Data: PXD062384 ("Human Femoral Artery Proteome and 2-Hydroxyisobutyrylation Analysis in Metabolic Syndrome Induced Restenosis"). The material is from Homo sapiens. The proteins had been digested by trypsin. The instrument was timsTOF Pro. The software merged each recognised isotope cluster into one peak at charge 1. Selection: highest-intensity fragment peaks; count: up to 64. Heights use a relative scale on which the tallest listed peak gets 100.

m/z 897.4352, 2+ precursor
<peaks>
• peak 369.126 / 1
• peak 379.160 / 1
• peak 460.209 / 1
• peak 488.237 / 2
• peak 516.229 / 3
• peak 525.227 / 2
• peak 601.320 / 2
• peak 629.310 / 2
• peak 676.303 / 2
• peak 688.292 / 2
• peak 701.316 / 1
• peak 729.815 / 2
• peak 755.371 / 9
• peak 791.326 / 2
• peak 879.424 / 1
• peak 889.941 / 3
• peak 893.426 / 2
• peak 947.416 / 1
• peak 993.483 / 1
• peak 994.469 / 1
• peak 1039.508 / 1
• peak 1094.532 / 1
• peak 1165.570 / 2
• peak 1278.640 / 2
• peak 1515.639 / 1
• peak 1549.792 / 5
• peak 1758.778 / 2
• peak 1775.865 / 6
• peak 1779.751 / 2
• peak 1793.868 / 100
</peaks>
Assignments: precursor+ = 1793.87; y7+ = 755.37; y15+ = 1549.79; b5+ = 516.23; y12+ = 1278.64; y9-H2O++ = 488.24; b6+ = 629.31; y11+ = 1165.57; a6+ = 601.32; b10+ = 1039.51; y9+ = 993.48; y10+ = 1094.53
Ranked matches:
1. EDTGLLATTHGPEEAPR - 90%
PTMs: none
Precursor mass error: -1.8 ppm
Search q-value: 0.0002
From protein: Perilipin-4 (PLIN4, Q96Q06)
Position in protein: 1132-1148
Species: Homo sapiens